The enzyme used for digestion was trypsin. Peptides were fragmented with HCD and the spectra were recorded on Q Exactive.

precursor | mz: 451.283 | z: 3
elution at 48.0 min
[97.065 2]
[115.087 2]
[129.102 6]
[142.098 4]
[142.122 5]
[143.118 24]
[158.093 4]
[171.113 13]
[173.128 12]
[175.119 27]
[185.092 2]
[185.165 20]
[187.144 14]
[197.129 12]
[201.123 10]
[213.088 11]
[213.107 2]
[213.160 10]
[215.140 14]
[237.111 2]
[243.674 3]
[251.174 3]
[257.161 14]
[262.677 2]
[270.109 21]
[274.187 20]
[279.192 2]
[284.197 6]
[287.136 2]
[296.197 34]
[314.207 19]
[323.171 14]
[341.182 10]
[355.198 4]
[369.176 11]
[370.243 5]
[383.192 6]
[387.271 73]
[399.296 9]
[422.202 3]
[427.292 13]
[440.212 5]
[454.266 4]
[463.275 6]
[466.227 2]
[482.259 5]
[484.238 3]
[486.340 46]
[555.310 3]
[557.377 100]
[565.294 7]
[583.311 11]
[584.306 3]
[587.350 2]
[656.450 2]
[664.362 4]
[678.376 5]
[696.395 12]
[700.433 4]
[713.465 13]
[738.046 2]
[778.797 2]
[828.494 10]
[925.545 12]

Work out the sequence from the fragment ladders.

The precursor's neutral mass is 1350.827 Da, given m/z 451.283 and charge 3+.

For the y series, read from the C-terminus and start from water plus a proton (19.018):
y1 175.119: +156.101 = R
y2 274.187: +99.068 = V
y3 387.271: +113.084 = L/I
y4 486.340: +99.069 = V
y5 557.377: +71.037 = A
y6 656.450: +99.073 = V
y7 713.465: +57.015 = G
y8 828.494: +115.029 = D
y9 925.545: +97.051 = P
Going from the last y ion to the whole peptide (MH+): 426.29 = unidentified residues

b series from the N-terminal end, starting value H+ (1.007):
b2 215.140: +214.133 = a gap that fits L/I + T (order open)
b3 314.207: +99.067 = V
b4 427.292: +113.085 = L/I
b 696.395: +269.103 = unidentified residues

What the steps support is [gap 214.133]VLPDGVAVLVR; they leave the rest open. Mass does not tell L from I, so L stands for either.

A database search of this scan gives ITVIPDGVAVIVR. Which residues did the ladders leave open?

214.133: IT, 214.132 by calculation
Peptide mass: 1350.823 Da (calculated).

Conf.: very high, 99%
Fragment assignments: 175.119 [y1], 274.187 [y2], 387.271 [y3], 486.340 [y4], 243.674 [y4++], 557.377 [y5], 279.192 [y5++], 656.450 [y6], 713.465 [y7], 828.494 [y8], 925.545 [y9], 463.275 [y9++], 215.140 [b2], 314.207 [b3], 427.292 [b4], 696.395 [b7], 158.093 [y1-NH3], 257.161 [y2-NH3], 370.243 [y3-NH3], 197.129 [b2-H2O], 296.197 [b3-H2O], 678.376 [b7-H2O], 187.144 [a2], 399.296 [a4], 143.118 [internal VA-CO], 171.113 [internal VA], 173.128 [internal TV-CO], 185.092 [internal PD-CO], 185.165 [internal VI-CO], 201.123 [internal TV], 213.088 [internal PD], 213.160 [internal VI], 270.109 [internal PDG], 284.197 [internal AVI], 369.176 [internal PDGV], 383.192 [internal IPDG], 440.212 [internal PDGVA]